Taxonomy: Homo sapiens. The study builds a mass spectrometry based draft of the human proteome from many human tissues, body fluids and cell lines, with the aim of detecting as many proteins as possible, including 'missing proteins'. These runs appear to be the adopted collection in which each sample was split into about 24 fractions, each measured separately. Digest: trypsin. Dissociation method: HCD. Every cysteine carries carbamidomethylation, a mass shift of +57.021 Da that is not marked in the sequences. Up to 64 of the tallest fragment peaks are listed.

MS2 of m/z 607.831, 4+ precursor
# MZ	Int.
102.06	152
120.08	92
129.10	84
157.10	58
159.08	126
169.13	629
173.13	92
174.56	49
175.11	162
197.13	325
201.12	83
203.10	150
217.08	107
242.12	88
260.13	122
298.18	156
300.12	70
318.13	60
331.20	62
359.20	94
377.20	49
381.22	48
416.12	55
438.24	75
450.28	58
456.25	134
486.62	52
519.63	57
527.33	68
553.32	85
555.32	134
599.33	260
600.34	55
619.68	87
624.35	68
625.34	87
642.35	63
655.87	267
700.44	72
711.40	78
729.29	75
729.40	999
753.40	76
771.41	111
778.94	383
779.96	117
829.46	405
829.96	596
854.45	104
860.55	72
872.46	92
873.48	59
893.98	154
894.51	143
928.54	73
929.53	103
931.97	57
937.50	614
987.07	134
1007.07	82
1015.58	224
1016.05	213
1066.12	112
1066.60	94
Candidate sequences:
- PVTTGVSETVFLPREDHLFRK (0.99)
PTMs: none | Formula: C110H174N30O32 | Calculated monoisotopic mass: 2427.2910 Da | Share of listed intensity explained: 74% | Protein: HLA class II histocompatibility antigen, DR alpha chain (HLA-DRA, P01903) | Location: 152-172 | Organism: Homo sapiens | Neutral mass: 2427.295 Da
Peak annotations:
- 102.06: immonium E
- 120.08: immonium F
- 129.10: y1-H2O
- 157.10: internal GV
- 159.08: internal TG
- 169.13: a2
- 173.13: internal VT-CO
- 175.11: internal TT-CO
- 197.13: b2
- 201.12: internal VT
- 203.10: internal TT
- 217.08: internal SE
- 242.12: internal TTG-H2O
- 260.13: internal TTG
- 298.18: b3
- 300.12: internal SET-H2O
- 318.13: internal SET
- 359.20: internal VTTG
- 381.22: b4-H2O
- 438.24: b5-H2O
- 450.28: y3
- 456.25: b5
- 519.63: y12 3+
- 553.32: y13 3+
- 555.32: b6
- 599.33: y9 2+
- 625.34: y15 3+
- 642.35: b7
- 655.87: y10 2+
- 700.44: y5
- 729.40: y11 2+
- 778.94: y12 2+
- 829.46: y13 2+
- 829.96: y13 2+ 13C
- 893.98: y14 2+
- 937.50: y15 2+